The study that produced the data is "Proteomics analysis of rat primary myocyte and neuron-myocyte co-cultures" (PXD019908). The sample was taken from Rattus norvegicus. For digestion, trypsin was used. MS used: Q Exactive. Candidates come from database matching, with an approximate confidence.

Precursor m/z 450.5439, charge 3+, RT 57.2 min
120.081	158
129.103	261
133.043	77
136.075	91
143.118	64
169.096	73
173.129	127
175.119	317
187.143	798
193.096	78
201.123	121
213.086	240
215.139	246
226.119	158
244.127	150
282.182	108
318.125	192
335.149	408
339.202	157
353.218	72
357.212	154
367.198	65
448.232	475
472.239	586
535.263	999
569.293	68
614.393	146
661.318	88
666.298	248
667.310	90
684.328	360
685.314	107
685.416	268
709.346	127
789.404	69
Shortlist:
  DKLDPDMSLC[Carbamidomethyl]R: confident, 99%
Modified residues: carbamidomethylation on C10
Theoretical neutral mass: 1348.6115 Da
Mass error: -1.2 ppm
Explained intensity: 58%
Bonds covered: 9 of 10
Protein match: Procollagen-lysine,2-oxoglutarate 5-dioxygenase 2 (Plod2, Q811A3)
Identified fragments: 175.119 is y1; 335.149 is y2; 448.232 is y3; 535.263 is y4; 666.298 is y5; 244.127 is b2; 357.212 is b3; 472.239 is b4; 569.293 is b5; 318.125 is y2-NH3; 226.119 is b2-H2O; 339.202 is b3-H2O; 173.129 is int SL-CO; 201.123 is int SL; 213.086 is int DP; 133.043 is C(cam) immonium